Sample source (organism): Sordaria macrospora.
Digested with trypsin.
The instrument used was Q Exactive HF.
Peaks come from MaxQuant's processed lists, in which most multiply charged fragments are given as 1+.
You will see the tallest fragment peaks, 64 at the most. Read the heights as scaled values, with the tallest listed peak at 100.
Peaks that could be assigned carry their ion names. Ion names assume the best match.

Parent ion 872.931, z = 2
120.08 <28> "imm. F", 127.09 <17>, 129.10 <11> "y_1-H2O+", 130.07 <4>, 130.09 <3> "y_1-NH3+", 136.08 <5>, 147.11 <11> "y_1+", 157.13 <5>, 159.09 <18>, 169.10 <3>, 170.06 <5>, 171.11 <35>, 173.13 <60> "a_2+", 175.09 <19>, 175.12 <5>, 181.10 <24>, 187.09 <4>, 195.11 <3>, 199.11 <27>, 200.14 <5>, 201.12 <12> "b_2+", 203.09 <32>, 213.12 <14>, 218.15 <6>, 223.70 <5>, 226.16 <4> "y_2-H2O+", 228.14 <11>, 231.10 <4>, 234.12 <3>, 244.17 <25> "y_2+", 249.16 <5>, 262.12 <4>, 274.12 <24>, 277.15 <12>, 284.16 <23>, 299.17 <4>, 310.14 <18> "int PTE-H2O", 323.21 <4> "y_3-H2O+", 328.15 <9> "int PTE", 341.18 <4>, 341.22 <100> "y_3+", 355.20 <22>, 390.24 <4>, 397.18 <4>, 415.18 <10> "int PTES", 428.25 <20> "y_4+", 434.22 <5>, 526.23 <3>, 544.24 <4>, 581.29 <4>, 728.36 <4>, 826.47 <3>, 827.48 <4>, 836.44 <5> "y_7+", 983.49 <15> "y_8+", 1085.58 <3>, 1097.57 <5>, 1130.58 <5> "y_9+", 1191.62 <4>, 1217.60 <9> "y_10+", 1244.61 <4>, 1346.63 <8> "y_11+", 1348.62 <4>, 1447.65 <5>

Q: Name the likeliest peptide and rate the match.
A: TVPTESFFNFFSPPK - secure

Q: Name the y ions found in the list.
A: y1, y2, y3, y4, y7, y8, y9, y10 and y11.

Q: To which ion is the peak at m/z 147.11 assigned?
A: It is y_1+ at m/z 147.11: the last residue (K), charge 1+.